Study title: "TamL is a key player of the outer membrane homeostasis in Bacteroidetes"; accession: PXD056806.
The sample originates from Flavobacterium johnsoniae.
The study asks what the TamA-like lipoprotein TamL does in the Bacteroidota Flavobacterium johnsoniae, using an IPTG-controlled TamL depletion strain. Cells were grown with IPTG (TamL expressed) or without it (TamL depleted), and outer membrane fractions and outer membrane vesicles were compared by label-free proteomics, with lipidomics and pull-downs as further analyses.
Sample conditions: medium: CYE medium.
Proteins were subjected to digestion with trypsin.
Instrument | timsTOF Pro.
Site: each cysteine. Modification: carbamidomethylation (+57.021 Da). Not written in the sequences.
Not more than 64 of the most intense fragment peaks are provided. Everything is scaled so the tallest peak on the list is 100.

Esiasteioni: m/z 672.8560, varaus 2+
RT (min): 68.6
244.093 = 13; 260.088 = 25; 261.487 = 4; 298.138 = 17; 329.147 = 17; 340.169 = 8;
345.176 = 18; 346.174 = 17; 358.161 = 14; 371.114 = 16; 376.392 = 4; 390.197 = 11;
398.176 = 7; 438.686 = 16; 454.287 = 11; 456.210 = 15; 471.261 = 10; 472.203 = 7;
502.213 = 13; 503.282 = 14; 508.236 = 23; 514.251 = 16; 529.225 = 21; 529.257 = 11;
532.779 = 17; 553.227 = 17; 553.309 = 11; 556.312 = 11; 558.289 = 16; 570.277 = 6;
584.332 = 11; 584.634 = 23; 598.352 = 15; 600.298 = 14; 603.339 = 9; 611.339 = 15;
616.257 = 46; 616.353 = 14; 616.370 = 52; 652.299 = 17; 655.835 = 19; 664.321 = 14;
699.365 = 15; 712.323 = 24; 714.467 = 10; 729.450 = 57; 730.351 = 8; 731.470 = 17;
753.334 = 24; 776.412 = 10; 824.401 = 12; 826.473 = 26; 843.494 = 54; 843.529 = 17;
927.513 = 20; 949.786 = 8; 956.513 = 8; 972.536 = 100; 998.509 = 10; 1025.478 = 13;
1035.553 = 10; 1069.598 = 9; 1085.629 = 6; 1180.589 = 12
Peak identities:
m/z 390.20: y3 +NEK
m/z 503.28: y4 +L
m/z 616.37: y5 +L
m/z 729.45: y6 +L
m/z 843.49: y7 +N
m/z 972.54: y8 +E
m/z 1085.63: y9 +L
m/z 260.09: b3 +SGD
m/z 502.21: b5 +LE
m/z 616.26: b6 +N
m/z 598.35: y5-H2O
m/z 826.47: y7-NH3
m/z 1180.59: b11-H2O
m/z 244.09: int(EN)
m/z 358.16: int(DLE)
m/z 472.20: int(DLEN)
Putative peptide: SGDLENLLLNEK
ID confidence: 99%
Chemical formula: C57H97N15O22
Calculated mass: 1343.6933 Da
Bonds covered: 7 of 11
Source protein: Octanoyltransferase (lipB, A5FIL6)
Location: 63-74
Organism: Flavobacterium johnsoniae